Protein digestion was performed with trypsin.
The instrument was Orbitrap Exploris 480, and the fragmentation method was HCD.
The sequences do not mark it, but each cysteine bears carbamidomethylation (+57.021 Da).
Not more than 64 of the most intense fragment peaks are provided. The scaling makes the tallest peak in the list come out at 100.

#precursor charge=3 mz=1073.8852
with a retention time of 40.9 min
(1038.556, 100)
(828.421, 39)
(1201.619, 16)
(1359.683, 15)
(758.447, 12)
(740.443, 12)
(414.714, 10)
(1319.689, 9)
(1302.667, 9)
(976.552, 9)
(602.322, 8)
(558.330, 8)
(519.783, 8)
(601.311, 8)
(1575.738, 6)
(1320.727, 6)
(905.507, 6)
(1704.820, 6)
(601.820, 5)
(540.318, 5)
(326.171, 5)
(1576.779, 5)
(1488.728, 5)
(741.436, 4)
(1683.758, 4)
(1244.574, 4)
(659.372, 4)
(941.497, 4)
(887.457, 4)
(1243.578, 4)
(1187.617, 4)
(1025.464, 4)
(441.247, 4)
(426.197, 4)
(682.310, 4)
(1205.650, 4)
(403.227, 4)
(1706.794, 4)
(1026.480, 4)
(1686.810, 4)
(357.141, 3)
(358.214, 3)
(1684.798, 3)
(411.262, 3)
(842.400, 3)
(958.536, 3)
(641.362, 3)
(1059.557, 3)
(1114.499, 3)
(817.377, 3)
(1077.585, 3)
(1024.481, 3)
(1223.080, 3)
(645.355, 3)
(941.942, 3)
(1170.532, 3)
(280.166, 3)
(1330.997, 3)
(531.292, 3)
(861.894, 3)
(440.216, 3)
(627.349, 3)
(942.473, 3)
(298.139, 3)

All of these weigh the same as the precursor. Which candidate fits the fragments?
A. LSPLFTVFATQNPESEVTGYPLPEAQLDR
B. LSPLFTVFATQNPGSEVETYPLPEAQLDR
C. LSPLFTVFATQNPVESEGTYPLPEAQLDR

Answer C: LSPLFTVFATQNPVESEGTYPLPEAQLDR. b and y ions matched in the spectrum: 20 for A, 20 for B and 24 for C.

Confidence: high
Assigned peaks: {"280.17": "b3-H2O+", "298.14": "internal PEA", "326.17": "internal PVE", "358.21": "internal PLF", "403.23": "y3+", "411.26": "b4+", "414.71": "y7++", "426.20": "internal PEAQ", "440.22": "internal NPVE", "519.78": "y9++", "531.29": "y4+", "540.32": "b5-H2O+", "558.33": "b5+", "601.31": "y10++", "602.32": "y5+", "641.36": "b6-H2O+", "659.37": "b6+", "740.44": "b7-H2O+", "758.45": "b7+", "828.42": "y7+", "905.51": "b8+", "941.50": "y8+", "942.47": "y17-NH3++", "958.54": "b9-H2O+", "976.55": "b9+", "1038.56": "y9+", "1077.59": "b10+", "1201.62": "y10+", "1205.65": "b11+", "1223.08": "y22-NH3++", "1302.67": "y11+", "1319.69": "b12+", "1359.68": "y12+", "1488.73": "y13+", "1575.74": "y14+", "1686.81": "y15-H2O+", "1704.82": "y15+"}